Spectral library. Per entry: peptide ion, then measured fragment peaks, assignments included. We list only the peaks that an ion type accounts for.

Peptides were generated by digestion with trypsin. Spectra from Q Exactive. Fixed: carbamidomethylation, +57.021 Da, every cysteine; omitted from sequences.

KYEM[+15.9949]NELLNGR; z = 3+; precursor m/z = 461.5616
MZ 102.0552 INT 55 [imm E]
MZ 104.0529 INT 21 [imm M]
MZ 136.0753 INT 100 [imm Y]
MZ 158.0924 INT 19 [y1-NH3]
MZ 175.1185 INT 84 [y1]
MZ 232.1399 INT 45 [y2]
MZ 346.1823 INT 61 [y3]
MZ 459.2639 INT 85 [y4]
MZ 572.3447 INT 19 [y5]
MZ 811.3331 INT 18 [b6]
Assignment confidence: 0.99

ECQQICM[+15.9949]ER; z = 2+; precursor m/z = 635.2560
MZ 101.0715 INT 87 [imm Q]
MZ 175.1185 INT 92 [y1]
MZ 272.0695 INT 90 [b2-H2O]
MZ 290.0804 INT 74 [b2]
MZ 400.1288 INT 92 [b3-H2O]
MZ 451.1998 INT 54 [y3]
MZ 611.2286 INT 77 [y4]
MZ 660.3124 INT 77 [y5-CH4SO]
MZ 724.3167 INT 100 [y5]
Assignment confidence: 0.99

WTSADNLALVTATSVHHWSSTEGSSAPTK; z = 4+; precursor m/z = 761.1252
MZ 159.0781 INT 11 [SA internal]
MZ 159.0917 INT 100 [imm W]
MZ 173.1290 INT 10 [VT-CO internal]
MZ 201.1237 INT 28 [VT internal]
MZ 230.0777 INT 57 [DN internal]
MZ 288.1343 INT 11 [b2]
MZ 345.2136 INT 70 [y3]
MZ 416.2527 INT 9 [y4]
MZ 647.3375 INT 22 [y7]
MZ 771.3376 INT 21 [b7-NH3]
MZ 842.3652 INT 16 [b8-NH3]
MZ 849.4070 INT 9 [y16 2+]
MZ 877.4230 INT 9 [y9]
MZ 935.4455 INT 11 [y18 2+]
MZ 946.4660 INT 12 [y10-H2O]
MZ 955.4557 INT 12 [b9-NH3]
MZ 964.4652 INT 11 [y10]
MZ 977.4591 INT 9 [y19-NH3 2+]
MZ 985.9736 INT 38 [y19 2+]
MZ 986.4686 INT 60 [y19 2+ 13C]
MZ 1035.5121 INT 45 [y20 2+]
MZ 1051.4988 INT 31 [y11]
MZ 1053.5199 INT 10 [b10-H2O]
MZ 1092.0488 INT 25 [y21 2+]
MZ 1127.5646 INT 13 [y22 2+]
MZ 1128.0592 INT 32 [y22 2+ 13C]
MZ 1237.5704 INT 27 [y12]
MZ 1374.6533 INT 25 [y13]
Assignment confidence: 0.99